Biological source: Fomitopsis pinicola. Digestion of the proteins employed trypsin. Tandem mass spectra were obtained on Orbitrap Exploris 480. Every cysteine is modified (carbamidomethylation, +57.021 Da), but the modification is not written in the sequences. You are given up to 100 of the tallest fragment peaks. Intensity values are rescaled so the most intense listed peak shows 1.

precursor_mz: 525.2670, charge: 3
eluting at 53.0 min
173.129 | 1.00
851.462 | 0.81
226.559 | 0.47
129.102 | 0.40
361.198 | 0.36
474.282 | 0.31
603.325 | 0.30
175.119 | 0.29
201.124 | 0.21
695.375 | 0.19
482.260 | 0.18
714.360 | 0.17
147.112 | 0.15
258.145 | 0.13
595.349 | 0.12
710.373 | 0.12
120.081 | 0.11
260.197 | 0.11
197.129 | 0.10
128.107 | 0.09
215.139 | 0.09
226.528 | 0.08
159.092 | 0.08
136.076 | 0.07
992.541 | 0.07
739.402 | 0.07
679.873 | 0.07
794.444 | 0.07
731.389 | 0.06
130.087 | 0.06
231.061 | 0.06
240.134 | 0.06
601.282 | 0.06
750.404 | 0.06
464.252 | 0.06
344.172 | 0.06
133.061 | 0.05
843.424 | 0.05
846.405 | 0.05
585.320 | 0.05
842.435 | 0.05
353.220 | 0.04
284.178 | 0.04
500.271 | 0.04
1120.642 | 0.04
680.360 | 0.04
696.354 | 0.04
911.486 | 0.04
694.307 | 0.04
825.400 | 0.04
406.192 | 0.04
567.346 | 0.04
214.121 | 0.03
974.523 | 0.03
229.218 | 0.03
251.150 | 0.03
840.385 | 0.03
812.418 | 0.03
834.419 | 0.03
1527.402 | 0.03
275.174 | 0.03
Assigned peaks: y1 at 175.12; y2 at 361.20; y3 at 474.28; y4 at 603.33; y5 at 731.39; y6 at 846.41; b4 at 500.27; y2-17 at 344.17; y4-18 at 585.32; y5-17 at 714.36; b3-18 at 353.22; b4-18 at 482.26; b5-18 at 595.35; b6-18 at 710.37; b7-18 at 825.40; a2 at 215.14; immonium W at 159.09
Possible identities:
  ELKEIDDQEIWR: good
  EKLEIDDQEIWR: speculative
The peaks leave doubt about the order of one residue pair.
Modified residues: none | Molecular formula: C69H108N18O24 | Explained intensity: 31% | Backbone bonds with an ion: 7 of 11 | Precursor neutral mass: 1572.779 Da | Residues whose order the peaks leave open: E1-E4, I5-D6